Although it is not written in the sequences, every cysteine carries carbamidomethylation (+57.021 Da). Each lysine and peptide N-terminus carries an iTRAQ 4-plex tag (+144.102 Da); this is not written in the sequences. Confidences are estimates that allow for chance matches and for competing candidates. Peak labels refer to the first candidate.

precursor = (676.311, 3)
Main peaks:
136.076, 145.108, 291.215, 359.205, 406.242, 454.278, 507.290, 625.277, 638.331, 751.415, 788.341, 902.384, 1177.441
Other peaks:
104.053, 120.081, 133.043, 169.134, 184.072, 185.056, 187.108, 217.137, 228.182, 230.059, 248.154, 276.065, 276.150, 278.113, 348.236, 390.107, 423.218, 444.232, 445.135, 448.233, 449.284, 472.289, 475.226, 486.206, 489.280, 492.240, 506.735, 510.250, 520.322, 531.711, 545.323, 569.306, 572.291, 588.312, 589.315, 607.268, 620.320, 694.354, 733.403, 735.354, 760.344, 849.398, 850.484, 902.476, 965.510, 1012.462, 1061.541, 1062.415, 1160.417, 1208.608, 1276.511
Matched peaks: 104.05 (imm. M), 120.08 (imm. F), 133.04 (imm. C(cam)), 136.08 (imm. Y), 145.11 (cleaved tag), 248.15 (a1), 276.07 (int. CD), 276.15 (b1), 278.11 (int. YN), 291.22 (y1), 390.11 (int. NCD), 406.24 (y2), 423.22 (b2), 489.28 (y3-H2O), 492.24 (b3-H2O), 507.29 (y3), 510.25 (b3), 607.27 (b4-H2O), 620.32 (y4-H2O), 625.28 (b4), 638.33 (y4), 733.40 (y5-H2O), 751.42 (y5), 760.34 (a5), 788.34 (b5), 850.48 (y6), 902.38 (b6), 965.51 (y7), 1062.42 (b7), 1160.42 (b8-NH3), 1177.44 (b8), 1276.51 (b9)
Sequences that fit:
  MFSDYNCDVLMTDK, almost certain
Modified residues: only the fixed ones | Elemental formula: C81[13C]6H135N19[15N]2O28S3 | Explained intensity: 75%

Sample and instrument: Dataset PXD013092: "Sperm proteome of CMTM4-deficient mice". Taxon: Mus musculus. Conditions of this sample: material: sperm; itraq mix: Cmtm4 knockout and wild type. Digestion of the proteins employed trypsin. MS instrument: Q Exactive.